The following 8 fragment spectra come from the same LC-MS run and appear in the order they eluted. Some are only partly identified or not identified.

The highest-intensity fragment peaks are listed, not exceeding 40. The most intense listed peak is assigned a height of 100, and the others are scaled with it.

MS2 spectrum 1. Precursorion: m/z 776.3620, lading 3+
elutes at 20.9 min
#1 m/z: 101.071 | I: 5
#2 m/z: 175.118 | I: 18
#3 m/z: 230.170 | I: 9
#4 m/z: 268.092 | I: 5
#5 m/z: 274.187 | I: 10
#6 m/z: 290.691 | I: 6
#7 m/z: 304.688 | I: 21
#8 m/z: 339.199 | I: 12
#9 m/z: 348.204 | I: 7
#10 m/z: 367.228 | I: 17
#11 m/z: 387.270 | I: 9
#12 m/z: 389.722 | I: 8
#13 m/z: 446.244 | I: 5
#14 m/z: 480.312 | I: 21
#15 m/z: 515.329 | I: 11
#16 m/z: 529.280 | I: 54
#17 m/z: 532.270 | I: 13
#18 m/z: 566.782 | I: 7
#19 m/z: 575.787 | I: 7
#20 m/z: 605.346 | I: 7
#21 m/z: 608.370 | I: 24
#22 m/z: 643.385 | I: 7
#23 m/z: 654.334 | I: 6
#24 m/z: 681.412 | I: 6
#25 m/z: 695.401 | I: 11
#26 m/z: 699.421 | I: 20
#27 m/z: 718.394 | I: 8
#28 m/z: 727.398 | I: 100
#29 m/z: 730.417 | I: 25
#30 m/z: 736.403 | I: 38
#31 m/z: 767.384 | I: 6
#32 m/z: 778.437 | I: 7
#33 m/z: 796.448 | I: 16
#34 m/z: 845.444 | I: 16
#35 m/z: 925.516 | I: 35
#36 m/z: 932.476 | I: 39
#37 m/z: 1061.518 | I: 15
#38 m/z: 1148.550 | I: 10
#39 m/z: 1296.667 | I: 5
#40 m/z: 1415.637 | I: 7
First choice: (+229.16)-HIQSTTS(+79.97)DSESDSQQIVR
Conf.: 70%
Alternatives: (+229.16)-HIQSTT(+79.97)SDSESDSQQIVR, probability 15%; (+229.16)-HIQST(+79.97)TSDSESDSQQIVR, probability 10%
The doubt is over which residue is modified.
Organism: Danio rerio
Peak identities under the best match:
175.118 y1 +R
274.187 y2 +V
387.270 y3 +I
515.329 y4 +Q
643.385 y5 +Q
730.417 y6 +S
845.444 y7 +D
932.476 y8 +S
1061.518 y9 +E
1148.550 y10 +S
367.228 b1 +(+229.16)-H
480.312 b2 +I
608.370 b3 +Q
304.688 b3(2+)
695.401 b4 +S
348.204 b4(2+)
796.448 b5 +T
339.199 b4-H2O(2+)
778.437 b5-H2O
389.722 b5-H2O(2+)
101.071 imm Q
230.170 tag ion

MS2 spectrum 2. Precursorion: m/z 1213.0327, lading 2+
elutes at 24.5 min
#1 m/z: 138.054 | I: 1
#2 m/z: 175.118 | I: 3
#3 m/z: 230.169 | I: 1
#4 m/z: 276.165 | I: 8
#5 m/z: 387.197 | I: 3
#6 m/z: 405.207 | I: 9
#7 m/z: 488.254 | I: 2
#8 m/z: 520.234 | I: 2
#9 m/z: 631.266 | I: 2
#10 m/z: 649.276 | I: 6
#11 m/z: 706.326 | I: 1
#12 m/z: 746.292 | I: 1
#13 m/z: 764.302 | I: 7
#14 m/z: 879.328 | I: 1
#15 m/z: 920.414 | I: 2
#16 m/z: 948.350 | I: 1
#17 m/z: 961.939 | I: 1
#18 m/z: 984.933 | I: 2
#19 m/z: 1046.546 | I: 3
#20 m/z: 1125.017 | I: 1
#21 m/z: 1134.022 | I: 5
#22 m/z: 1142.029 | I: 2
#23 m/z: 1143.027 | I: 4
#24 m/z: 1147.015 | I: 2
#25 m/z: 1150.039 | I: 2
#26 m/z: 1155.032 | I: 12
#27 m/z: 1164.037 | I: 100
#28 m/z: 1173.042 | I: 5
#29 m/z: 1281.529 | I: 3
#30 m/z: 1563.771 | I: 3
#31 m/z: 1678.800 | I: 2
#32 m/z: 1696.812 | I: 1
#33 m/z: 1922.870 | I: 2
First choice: (+229.16)-EEMSIARPHVS(+79.97)DDEDETR
Conf.: 99%
Mods: a TMT 6/10/11-plex tag on the N-terminus and phosphorylation on S11; Calculated mass: 2424.0467 Da; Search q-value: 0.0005; Organism: Danio rerio; Residues the ladder does not order: E1-E2, M3-S4, I5-R7, P8-S11
Peak identities:
175.118 y1 +R
276.165 y2 +T
405.207 y3 +E
520.234 y4 +D
649.276 y5 +E
764.302 y6 +D
879.328 y7 +D
488.254 b2 +(+229.16)-EE
706.326 b4 +MS
1046.546 b7 +IAR
387.197 y3-H2O
631.266 y5-H2O
746.292 y6-H2O
948.350 y8-H3PO4
1281.529 y11-H3PO4
920.414 y16-H3PO4(2+)
984.933 y17-H3PO4(2+)
1563.771 b12-H3PO4
1678.800 b13-H3PO4
1922.870 b15-H3PO4
961.939 b15-H3PO4(2+)
1164.037 parent-H3PO4(2+)
230.169 tag ion

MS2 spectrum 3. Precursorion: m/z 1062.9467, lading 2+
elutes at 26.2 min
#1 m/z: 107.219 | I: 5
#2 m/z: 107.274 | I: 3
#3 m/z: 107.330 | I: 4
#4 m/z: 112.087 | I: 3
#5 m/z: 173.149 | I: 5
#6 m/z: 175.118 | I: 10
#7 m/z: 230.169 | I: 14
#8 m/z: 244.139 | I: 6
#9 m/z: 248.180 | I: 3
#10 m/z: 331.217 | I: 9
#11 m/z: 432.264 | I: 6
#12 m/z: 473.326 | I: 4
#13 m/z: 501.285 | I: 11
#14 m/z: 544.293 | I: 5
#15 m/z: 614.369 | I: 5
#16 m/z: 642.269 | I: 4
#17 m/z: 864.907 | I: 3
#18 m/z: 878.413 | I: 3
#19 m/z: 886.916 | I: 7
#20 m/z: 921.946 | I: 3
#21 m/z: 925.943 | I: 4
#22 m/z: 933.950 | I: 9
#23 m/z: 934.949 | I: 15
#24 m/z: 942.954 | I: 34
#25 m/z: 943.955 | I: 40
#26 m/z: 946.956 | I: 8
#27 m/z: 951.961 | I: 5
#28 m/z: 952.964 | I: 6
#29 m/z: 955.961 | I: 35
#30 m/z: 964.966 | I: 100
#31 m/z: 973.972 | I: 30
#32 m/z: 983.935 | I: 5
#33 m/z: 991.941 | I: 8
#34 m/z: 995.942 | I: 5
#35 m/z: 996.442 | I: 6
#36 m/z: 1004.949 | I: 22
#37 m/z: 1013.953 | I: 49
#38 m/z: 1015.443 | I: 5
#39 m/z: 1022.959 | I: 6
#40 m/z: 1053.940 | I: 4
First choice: (+229.16)-TTS(+79.97)LSSSYSMEGSRS(+79.97)R
Conf.: 35%
Alternatives: (+229.16)-TTSLS(+79.97)SSYSMEGSRS(+79.97)R, probability 15%; (+229.16)-TTSLSS(+79.97)SYSMEGSRS(+79.97)R, probability 10%; (+229.16)-TTS(+79.97)LSSSYSMEGS(+79.97)RSR, probability 5%
The doubt is over which residue is modified.
Peak identities under the best match:
175.118 y1 +R
642.269 y5
331.217 b1 +(+229.16)-T
432.264 b2 +T
244.139 y2-H3PO4
544.293 y5-H3PO4
501.285 b3-H3PO4
614.369 b4-H3PO4
1013.953 parent-H3PO4(2+)
1053.940 parent-H2O(2+)
112.087 imm R-NH3
230.169 tag ion

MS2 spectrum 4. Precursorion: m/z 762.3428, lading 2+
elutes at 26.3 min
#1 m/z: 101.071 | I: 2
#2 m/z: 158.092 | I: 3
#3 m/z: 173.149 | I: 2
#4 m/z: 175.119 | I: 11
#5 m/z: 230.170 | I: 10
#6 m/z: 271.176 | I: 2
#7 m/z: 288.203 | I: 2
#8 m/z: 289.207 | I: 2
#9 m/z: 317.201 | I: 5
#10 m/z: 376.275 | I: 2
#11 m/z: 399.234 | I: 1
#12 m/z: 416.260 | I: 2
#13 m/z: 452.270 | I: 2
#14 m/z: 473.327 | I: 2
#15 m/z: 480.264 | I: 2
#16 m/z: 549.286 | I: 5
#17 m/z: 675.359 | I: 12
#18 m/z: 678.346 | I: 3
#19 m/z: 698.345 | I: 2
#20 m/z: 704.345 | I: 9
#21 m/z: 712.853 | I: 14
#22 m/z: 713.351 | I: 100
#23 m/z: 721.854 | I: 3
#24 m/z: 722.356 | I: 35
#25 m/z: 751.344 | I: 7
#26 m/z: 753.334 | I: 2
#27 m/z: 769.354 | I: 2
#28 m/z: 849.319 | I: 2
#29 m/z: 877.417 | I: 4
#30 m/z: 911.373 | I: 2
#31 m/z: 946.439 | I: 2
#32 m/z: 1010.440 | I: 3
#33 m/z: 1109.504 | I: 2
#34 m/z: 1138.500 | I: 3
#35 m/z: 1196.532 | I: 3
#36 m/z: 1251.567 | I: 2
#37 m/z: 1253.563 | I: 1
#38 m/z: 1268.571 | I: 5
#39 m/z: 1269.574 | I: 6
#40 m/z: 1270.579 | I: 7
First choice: (+229.16)-SYS(+79.97)SDC(+57.02)VQLR
Conf.: 99%
Mods: a TMT 6/10/11-plex tag on the N-terminus, phosphorylation on S3 and carbamidomethylation on C6; Calculated mass: 1522.6690 Da; Organism: Danio rerio; Residues the ladder does not order: S4-D5, C6-V7
Peak identities:
175.119 y1 +R
288.203 y2 +L
416.260 y3 +Q
675.359 y5 +C(+57.02)V
877.417 y7 +SD
317.201 b1 +(+229.16)-S
480.264 b2 +Y
849.319 b5 +S(+79.97)SD
158.092 y1-NH3
271.176 y2-NH3
399.234 y3-NH3
946.439 y8-H3PO4
1109.504 y9-H3PO4
549.286 b3-H3PO4
751.344 b5-H3PO4
911.373 b6-H3PO4
1010.440 b7-H3PO4
1138.500 b8-H3PO4
289.207 a1
452.270 a2
713.351 parent-H3PO4(2+)
753.334 parent-H2O(2+)
101.071 imm Q
230.170 tag ion

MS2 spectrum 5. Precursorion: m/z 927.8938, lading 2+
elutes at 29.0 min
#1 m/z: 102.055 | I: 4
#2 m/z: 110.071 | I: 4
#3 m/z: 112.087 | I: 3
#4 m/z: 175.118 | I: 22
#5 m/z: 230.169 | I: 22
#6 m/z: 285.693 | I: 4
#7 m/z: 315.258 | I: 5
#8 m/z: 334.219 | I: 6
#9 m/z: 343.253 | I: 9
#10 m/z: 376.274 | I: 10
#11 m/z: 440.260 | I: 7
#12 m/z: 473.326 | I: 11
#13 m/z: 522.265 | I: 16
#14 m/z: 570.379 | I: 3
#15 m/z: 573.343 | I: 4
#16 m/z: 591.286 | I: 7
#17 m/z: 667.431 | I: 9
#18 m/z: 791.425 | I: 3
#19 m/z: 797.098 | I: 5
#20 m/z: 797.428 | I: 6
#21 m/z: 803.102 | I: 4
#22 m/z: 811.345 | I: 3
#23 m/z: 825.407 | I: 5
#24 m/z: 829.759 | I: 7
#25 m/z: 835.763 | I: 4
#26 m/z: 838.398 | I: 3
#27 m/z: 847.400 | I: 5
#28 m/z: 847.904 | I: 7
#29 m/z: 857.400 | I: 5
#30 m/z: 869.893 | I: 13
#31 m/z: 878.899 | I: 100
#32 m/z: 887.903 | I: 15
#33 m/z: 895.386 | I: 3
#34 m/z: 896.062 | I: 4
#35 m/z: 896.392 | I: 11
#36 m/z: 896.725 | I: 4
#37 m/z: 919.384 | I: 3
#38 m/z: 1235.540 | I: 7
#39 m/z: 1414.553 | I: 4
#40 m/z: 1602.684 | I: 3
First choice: (+229.16)-LTES(+79.97)C(+57.02)GSSSDAFER
Conf.: 40%
Alternatives: (+229.16)-LTESC(+57.02)GS(+79.97)SSDAFER, probability 35%; (+229.16)-LTESC(+57.02)GSS(+79.97)SDAFER, probability 5%; (+229.16)-LTESC(+57.02)GSSS(+79.97)DAFER, probability 5%
The doubt is over which residue is modified.
Organism: Danio rerio
Peak identities under the best match:
175.118 y1 +R
522.265 y4 +AFE
343.253 b1 +(+229.16)-L
573.343 b3 +TE
1414.553 y13-H3PO4
1235.540 b10-H3PO4
315.258 a1
878.899 parent-H3PO4(2+)
919.384 parent-NH3(2+)
102.055 imm E
112.087 imm R-NH3
230.169 tag ion

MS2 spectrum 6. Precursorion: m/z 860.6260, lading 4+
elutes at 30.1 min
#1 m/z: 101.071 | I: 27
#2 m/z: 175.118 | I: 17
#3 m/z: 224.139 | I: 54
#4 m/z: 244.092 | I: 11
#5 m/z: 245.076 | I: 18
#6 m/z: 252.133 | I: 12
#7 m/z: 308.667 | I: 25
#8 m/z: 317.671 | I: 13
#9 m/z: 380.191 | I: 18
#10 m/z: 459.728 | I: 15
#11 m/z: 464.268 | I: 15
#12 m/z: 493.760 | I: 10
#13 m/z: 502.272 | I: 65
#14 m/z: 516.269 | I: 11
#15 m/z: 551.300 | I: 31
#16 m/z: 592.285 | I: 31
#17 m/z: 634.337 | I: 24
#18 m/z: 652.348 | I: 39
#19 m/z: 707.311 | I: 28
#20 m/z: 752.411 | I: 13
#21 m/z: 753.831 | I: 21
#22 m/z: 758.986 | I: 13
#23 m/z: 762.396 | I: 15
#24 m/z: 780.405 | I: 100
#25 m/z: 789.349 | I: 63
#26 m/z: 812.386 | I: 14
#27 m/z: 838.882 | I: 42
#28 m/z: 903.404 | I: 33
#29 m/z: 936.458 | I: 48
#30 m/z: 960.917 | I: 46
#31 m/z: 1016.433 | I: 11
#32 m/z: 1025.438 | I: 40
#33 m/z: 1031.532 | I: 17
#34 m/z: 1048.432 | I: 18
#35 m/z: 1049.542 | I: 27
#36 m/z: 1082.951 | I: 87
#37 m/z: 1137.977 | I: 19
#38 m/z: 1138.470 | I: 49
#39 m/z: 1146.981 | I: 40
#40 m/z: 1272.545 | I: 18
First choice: (+229.16)-SFSTQSS(+79.97)IQDEDEVANTSRPEDDC(+57.02)TGVR
Conf.: 55%
Alternatives: (+229.16)-SFSTQS(+79.97)SIQDEDEVANTSRPEDDC(+57.02)TGVR, probability 45%
The doubt is over which residue is modified.
Organism: Danio rerio
Peak identities under the best match:
175.118 y1 +R
592.285 y5
707.311 y6 +D
1048.432 y9 +PED
753.831 y13(2+)
789.349 y14(2+) +A
838.882 y15(2+) +V
903.404 y16(2+) +E
960.917 y17(2+) +D
1025.438 y18(2+) +E
1082.951 y19(2+) +D
1146.981 y20(2+) +Q
464.268 b2 +(+229.16)-SF
551.300 b3 +S
652.348 b4 +T
780.405 b5 +Q
1137.977 y20-H2O(2+)
1138.470 y20-NH3(2+)
634.337 b4-H2O
762.396 b5-H2O
936.458 b7-H3PO4
1016.433 b7-H2O
1049.542 b8-H3PO4
752.411 a5
244.092 int(QD)
245.076 int(DE)
101.071 imm Q

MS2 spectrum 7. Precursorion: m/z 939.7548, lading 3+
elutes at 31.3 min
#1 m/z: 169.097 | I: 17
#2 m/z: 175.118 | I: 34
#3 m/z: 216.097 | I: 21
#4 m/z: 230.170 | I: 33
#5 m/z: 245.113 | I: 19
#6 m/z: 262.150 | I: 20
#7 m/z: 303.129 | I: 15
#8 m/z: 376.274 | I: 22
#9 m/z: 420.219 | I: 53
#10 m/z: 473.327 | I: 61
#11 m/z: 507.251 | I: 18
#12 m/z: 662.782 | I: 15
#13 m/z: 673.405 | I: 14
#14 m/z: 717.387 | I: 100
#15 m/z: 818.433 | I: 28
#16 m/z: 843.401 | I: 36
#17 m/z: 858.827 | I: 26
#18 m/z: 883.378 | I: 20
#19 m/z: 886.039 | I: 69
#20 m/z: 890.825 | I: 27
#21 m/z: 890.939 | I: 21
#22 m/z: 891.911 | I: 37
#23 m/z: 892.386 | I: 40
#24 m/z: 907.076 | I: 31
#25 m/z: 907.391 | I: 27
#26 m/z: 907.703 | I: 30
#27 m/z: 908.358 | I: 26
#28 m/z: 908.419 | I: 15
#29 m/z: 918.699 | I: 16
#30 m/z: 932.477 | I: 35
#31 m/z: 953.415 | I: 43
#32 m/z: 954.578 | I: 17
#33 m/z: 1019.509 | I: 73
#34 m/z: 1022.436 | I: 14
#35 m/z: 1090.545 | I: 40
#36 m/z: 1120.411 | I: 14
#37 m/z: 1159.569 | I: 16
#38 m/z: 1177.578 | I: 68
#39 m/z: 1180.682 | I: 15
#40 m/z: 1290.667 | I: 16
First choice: (+229.16)-AESSS(+79.97)S(+79.97)LSSNTSLSASNTPTVGTSR
Conf.: 15%
Alternatives: (+229.16)-AESS(+79.97)SS(+79.97)LSSNTSLSASNTPTVGTSR, probability 15%; (+229.16)-AESS(+79.97)S(+79.97)SLSSNTSLSASNTPTVGTSR, probability 15%; (+229.16)-AES(+79.97)SSS(+79.97)LSSNTSLSASNTPTVGTSR, probability 15%
The doubt is over which residue is modified.
Peak identities under the best match:
175.118 y1 +R
262.150 y2 +S
420.219 y4 +GT
717.387 y7 +PTV
818.433 y8 +T
932.477 y9 +N
1019.509 y10 +S
1090.545 y11 +A
1177.578 y12 +S
1290.667 y13 +L
1159.569 y12-H2O
953.415 b7-H3PO4
1120.411 b8-H2O
216.097 int(NT)
303.129 int(SNT)
230.170 tag ion

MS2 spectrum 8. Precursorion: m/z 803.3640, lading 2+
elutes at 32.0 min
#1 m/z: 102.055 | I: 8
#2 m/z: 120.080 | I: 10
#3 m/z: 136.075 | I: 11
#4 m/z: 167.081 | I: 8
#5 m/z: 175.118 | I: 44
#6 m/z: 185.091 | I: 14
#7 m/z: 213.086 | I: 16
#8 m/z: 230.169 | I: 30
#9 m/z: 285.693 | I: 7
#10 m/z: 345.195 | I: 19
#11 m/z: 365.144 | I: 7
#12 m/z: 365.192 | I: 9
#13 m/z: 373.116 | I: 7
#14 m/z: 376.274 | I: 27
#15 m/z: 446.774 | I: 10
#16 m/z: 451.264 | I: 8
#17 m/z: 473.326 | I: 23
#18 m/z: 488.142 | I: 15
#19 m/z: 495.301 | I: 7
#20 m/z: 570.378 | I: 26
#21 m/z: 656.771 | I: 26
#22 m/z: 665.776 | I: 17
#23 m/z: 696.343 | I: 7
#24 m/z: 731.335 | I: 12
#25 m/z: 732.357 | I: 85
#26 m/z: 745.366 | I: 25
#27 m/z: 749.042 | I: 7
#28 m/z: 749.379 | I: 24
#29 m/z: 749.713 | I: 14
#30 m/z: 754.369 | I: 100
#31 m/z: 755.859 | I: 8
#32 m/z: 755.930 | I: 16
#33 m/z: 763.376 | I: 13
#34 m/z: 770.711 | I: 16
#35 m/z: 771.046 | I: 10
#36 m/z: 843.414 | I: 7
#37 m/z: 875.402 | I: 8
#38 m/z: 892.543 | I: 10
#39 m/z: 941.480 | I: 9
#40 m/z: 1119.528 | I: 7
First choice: (+229.16)-DGPMQTS(+79.97)EYIR
Conf.: 55%
Alternatives: (+229.16)-DGPMQT(+79.97)SEYIR, probability 35%
The doubt is over which residue is modified.
Organism: Danio rerio
Peak identities under the best match:
175.118 y1 +R
451.264 y3 +YI
345.195 b1 +(+229.16)-D
754.369 parent-H3PO4(2+)
102.055 imm E
136.075 imm Y
230.169 tag ion

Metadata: Taxonomy: Danio rerio. The sample: material: liver; extract: IMAC phosphopeptide enrichment; tmt mix: wild type and elovl6 knockout livers. Protein digestion was performed with trypsin. MS2 spectra: HCD, acquired on Q Exactive Plus.